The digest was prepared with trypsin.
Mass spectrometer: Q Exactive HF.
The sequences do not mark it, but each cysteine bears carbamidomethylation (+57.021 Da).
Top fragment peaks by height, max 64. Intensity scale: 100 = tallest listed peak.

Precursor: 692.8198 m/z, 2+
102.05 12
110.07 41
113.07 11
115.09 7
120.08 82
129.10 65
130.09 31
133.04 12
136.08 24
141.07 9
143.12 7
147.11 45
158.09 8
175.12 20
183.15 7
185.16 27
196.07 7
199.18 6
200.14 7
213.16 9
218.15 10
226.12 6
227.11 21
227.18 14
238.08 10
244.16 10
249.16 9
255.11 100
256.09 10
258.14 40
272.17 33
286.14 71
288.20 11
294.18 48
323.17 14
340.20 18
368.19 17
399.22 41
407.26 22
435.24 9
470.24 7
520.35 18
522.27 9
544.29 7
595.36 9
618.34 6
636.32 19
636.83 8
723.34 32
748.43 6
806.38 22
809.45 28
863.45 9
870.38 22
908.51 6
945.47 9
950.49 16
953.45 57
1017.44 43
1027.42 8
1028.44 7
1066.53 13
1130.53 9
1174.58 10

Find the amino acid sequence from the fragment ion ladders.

The uncharged mass of the precursor at m/z 692.8198 (2+) is 1383.625 Da.

y fragments, read from the C-terminus, starting with one water and one proton (19.018):
y1 175.12: +156.10 = R
y2 272.17: +97.05 = P
y3 435.24: +163.07 = Y
y4 522.27: +87.03 = S
y6 723.34: +201.07 = a gap consistent with N + S
y7 870.38: +147.04 = M(+15.99)
y8 1017.44: +147.06 = F
y9 1130.53: +113.09 = L/I
Step from the final y ion to the whole peptide (MH+): 254.10 = a stretch of undetermined residues

Series: b; read from: N-terminus; start: a proton (1.007):
b1 141.07: +140.06 = N with the terminal +26.02
b2 255.11: +114.04 = N
b3 368.19: +113.08 = L/I

That gives [+26.0157]-NNLFM[+15.9949][201.07]SYPR; these steps do not settle the rest. I and L are not distinguished.

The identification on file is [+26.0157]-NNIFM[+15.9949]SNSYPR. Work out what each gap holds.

The gap of 201.07 is SN, calculated 201.075.
The peptide's calculated mass is 1383.624 Da.

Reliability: 90%
Peaks accounted for:
| m/z | ion |
|---|---|
| 113.07 | a1 |
| 120.08 | immonium F |
| 136.08 | immonium Y |
| 141.07 | b1 |
| 158.09 | y1-NH3 |
| 175.12 | y1 |
| 227.11 | a2 |
| 238.08 | b2-NH3 |
| 255.11 | b2 |
| 272.17 | y2 |
| 340.20 | a3 |
| 368.19 | b3 |
| 435.24 | y3 |
| 522.27 | y4 |
| 723.34 | y6 |
| 806.38 | y7-CH4SO |
| 870.38 | y7 |
| 953.45 | y8-CH4SO |
| 1017.44 | y8 |
| 1066.53 | y9-CH4SO |
| 1130.53 | y9 |